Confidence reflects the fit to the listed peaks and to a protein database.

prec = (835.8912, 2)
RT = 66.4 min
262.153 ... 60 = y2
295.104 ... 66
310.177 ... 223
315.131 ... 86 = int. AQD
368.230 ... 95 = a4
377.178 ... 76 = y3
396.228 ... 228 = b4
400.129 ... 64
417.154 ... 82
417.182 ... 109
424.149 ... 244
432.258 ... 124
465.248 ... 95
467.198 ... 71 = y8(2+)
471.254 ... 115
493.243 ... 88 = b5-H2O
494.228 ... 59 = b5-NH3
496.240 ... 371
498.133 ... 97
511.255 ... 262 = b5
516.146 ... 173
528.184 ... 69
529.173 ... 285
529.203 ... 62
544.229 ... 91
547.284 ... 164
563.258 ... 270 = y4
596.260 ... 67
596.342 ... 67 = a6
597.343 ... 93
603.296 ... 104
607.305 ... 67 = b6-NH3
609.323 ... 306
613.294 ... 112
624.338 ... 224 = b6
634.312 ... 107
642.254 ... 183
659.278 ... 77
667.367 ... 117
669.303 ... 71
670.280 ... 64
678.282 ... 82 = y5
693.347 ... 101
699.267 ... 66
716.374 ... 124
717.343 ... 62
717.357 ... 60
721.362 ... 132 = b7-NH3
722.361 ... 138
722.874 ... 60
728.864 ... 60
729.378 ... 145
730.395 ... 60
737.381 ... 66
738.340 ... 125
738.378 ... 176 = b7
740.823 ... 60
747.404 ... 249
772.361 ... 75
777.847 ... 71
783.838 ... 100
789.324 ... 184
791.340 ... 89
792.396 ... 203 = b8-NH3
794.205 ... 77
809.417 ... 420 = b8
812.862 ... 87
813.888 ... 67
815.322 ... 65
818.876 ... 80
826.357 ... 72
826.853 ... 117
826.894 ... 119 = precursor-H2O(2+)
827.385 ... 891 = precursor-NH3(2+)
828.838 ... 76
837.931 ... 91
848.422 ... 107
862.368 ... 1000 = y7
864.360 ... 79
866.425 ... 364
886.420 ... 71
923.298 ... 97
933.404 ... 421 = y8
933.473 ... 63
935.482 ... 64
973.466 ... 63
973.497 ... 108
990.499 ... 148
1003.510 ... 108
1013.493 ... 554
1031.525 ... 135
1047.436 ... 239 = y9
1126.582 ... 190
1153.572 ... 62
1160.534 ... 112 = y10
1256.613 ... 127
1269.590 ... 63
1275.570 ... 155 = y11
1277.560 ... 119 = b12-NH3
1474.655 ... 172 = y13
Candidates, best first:
- PVAQDLNAPSDWDSR - secure
Calculated mass: 1669.7696 Da; Mass error: -1.1 ppm; Matched intensity: 40%; Backbone bonds with an ion: 10 of 14; From protein: Osteopontin (SPP1, P10451); Location: 206-220; Taxon: Homo sapiens; Neutral mass: 1669.768 Da; Peptide ends: one end was not made by the enzyme

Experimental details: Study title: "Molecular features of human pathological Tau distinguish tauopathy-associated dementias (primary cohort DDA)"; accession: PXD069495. The sample was obtained from Homo sapiens. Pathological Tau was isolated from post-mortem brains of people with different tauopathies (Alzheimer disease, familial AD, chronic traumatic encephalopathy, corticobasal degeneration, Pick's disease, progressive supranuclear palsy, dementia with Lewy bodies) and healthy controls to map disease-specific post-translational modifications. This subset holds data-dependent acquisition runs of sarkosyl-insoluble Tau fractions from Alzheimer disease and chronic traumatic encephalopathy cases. Sample details: material: cerebral cortex; clinical group: Alzheimer disease; extract: sarkosyl-insoluble fraction. Digestion of the proteins employed trypsin. The mass spectrometer was timsTOF Pro.